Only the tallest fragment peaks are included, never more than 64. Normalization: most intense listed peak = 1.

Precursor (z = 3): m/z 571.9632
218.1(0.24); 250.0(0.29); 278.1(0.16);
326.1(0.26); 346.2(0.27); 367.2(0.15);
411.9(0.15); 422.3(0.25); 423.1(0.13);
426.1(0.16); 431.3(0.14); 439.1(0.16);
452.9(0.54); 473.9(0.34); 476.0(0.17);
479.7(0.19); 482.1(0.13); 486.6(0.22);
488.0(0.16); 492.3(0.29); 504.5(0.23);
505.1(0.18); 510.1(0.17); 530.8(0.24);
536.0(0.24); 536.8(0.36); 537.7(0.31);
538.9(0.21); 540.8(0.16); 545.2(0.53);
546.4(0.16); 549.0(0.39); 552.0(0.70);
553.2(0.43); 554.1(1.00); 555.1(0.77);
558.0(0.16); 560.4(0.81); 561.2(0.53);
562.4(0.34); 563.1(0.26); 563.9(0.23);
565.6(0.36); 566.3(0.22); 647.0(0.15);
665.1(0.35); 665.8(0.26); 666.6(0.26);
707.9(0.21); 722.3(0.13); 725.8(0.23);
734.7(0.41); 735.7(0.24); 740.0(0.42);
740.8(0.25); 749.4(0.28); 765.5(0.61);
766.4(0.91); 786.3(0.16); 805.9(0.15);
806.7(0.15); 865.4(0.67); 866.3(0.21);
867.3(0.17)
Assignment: NMENKFPLFTAVFR [high]
Modified residues: none
Theoretical neutral mass: 1712.8708 Da
Mass error: -1.8 ppm
Intensity explained: 8%
From protein: Glycerol-3-phosphate dehydrogenase [NAD(+)] (PIBRA_LOCUS11802, A0A9P0XI32)
Location: 318-331
Order not fixed by the main ion series: N1-M2, E3-F6, F9-T10, A11-R14
Assignments:
218.1(0.24) (a2); 250.0(0.29) (unknown); 278.1(0.16) (unknown);
326.1(0.26) (unknown); 346.2(0.27) (unknown); 367.2(0.15) (unknown);
411.9(0.15) (unknown); 422.3(0.25) (unknown); 423.1(0.13) (unknown);
426.1(0.16) (unknown); 431.3(0.14) (b7++); 439.1(0.16) (unknown);
452.9(0.54) (unknown); 473.9(0.34) (unknown); 476.0(0.17) (y8++);
479.7(0.19) (unknown); 482.1(0.13) (unknown); 486.6(0.22) (unknown);
488.0(0.16) (b8++); 492.3(0.29) (y4); 504.5(0.23) (unknown);
505.1(0.18) (unknown); 510.1(0.17) (unknown); 530.8(0.24) (unknown);
536.0(0.24) (unknown); 536.8(0.36) (unknown); 537.7(0.31) (unknown);
538.9(0.21) (unknown); 540.8(0.16) (unknown); 545.2(0.53) (unknown);
546.4(0.16) (unknown); 549.0(0.39) (unknown); 552.0(0.70) (unknown);
553.2(0.43) (unknown); 554.1(1.00) (unknown); 555.1(0.77) (unknown);
558.0(0.16) (unknown); 560.4(0.81) (unknown); 561.2(0.53) (unknown);
562.4(0.34) (unknown); 563.1(0.26) (unknown); 563.9(0.23) (unknown);
565.6(0.36) (unknown); 566.3(0.22) (precursor-H2O+++); 647.0(0.15) (unknown);
665.1(0.35) (unknown); 665.8(0.26) (unknown); 666.6(0.26) (unknown);
707.9(0.21) (unknown); 722.3(0.13) (unknown); 725.8(0.23) (unknown);
734.7(0.41) (y12++); 735.7(0.24) (unknown); 740.0(0.42) (unknown);
740.8(0.25) (unknown); 749.4(0.28) (unknown); 765.5(0.61) (unknown);
766.4(0.91) (unknown); 786.3(0.16) (unknown); 805.9(0.15) (unknown);
806.7(0.15) (unknown); 865.4(0.67) (unknown); 866.3(0.21) (unknown);
867.3(0.17) (unknown)

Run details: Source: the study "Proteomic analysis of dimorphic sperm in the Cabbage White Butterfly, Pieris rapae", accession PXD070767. The sample was obtained from Pieris rapae rapae. Recorded for this sample: health: wild-caught adult male. Proteolysis was carried out with trypsin. Setup: Orbitrap Fusion Lumos, CID. Fragment m/z values are accurate only to about 0.5.